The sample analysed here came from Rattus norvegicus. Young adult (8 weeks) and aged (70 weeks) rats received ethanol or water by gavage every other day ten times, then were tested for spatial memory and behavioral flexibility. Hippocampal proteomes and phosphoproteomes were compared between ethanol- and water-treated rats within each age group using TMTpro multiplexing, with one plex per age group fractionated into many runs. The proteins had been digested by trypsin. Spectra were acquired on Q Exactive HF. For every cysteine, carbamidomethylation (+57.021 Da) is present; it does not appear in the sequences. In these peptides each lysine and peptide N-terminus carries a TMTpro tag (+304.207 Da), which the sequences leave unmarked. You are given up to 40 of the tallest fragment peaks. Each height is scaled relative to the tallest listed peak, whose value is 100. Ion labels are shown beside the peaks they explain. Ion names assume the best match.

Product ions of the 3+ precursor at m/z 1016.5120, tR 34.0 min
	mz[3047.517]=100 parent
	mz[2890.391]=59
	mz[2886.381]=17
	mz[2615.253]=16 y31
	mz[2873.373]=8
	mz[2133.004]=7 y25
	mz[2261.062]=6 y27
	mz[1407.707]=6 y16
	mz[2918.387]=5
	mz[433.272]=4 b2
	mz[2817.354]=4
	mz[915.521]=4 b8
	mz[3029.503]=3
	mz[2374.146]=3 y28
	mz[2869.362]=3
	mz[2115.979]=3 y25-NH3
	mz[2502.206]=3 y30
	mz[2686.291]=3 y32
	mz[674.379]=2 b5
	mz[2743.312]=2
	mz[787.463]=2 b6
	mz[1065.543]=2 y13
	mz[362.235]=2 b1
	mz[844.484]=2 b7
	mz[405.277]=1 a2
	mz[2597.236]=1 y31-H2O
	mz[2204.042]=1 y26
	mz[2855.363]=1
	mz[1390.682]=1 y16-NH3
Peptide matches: {"GAP(ox)GAIGAP(ox)GPAGASGDRGEAGAAGPSGPAGPR": "long shot"}